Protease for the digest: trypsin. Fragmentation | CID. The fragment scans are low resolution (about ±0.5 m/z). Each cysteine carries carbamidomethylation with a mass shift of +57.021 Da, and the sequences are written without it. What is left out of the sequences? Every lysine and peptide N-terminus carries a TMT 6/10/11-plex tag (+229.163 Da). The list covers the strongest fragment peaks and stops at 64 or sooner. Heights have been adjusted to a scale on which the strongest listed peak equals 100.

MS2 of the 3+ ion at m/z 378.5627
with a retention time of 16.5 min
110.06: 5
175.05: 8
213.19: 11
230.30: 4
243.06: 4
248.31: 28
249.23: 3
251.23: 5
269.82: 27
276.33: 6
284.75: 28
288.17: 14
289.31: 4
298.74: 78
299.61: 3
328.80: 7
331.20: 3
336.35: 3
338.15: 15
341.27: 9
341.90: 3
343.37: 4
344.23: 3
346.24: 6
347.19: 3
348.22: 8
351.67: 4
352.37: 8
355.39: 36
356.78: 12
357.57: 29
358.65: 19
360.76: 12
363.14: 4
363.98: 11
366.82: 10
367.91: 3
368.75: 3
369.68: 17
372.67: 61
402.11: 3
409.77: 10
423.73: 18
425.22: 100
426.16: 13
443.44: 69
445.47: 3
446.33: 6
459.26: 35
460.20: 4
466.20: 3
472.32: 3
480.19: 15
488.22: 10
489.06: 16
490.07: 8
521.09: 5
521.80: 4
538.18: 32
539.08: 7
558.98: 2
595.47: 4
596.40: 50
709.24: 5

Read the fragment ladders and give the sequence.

The precursor is at m/z 378.5627, its charge is 3+, and its neutral mass is 1132.666 Da.

The y series goes from the C-terminus, and its starting value is water plus a proton (19.018):
y1 175.05: +156.03 = R
y2 288.17: +113.12 = L/I
y3 425.22: +137.05 = H
y4 538.18: +112.96 = L/I
Beyond the last y ion, up to the whole peptide (MH+): 595.49 = a gap, not read here

b series | from N-terminus | start H+ (1.007):
b1 331.20: +330.19 = T with the terminal +229.16
b2 459.26: +128.06 = Q
b3 596.40: +137.14 = H

TQHLHLR matches; calculated mass 1132.667 Da. Telling L from I takes more than these masses.

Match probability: 0.99
Peak annotations:
- 110.06: Imm-H
- 175.05: y1
- 213.19: y3++
- 269.82: y4++
- 288.17: y2
- 298.74: b3++
- 331.20: b1
- 338.15: y5++
- 355.39: b4++
- 372.67: prec-H2O+++
- 423.73: b5++
- 425.22: y3
- 426.16: y3 iso1
- 459.26: b2
- 460.20: b2 iso1
- 480.19: b6++
- 538.18: y4
- 539.08: y4 iso1
- 596.40: b3